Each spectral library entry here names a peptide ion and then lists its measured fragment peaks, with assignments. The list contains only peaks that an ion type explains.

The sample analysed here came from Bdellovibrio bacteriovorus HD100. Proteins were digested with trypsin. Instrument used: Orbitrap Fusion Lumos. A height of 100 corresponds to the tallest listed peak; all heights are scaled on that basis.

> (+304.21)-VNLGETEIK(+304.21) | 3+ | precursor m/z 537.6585
187.071 (7) = int GE
203.102 (7) = int ET-CO
213.086 (7) = int ET-H2O
231.097 (10) = int ET
305.214 (8) = intact tag
376.287 (5) = a1
404.282 (21) = b1
451.319 (100) = y1
490.329 (2) = a2
518.324 (72) = b2
564.403 (58) = y2
603.413 (10) = a3
631.409 (36) = b3
671.403 (4) = b4-NH3
675.435 (4) = y3-H2O
688.430 (39) = b4
693.446 (11) = y3
789.478 (6) = a5
794.493 (7) = y4
817.472 (29) = b5
900.510 (10) = b6-H2O
918.521 (5) = b6
962.547 (2) = y6-H2O
1019.569 (2) = a7
1029.552 (3) = b7-H2O
1047.563 (9) = b7
How sure: 99%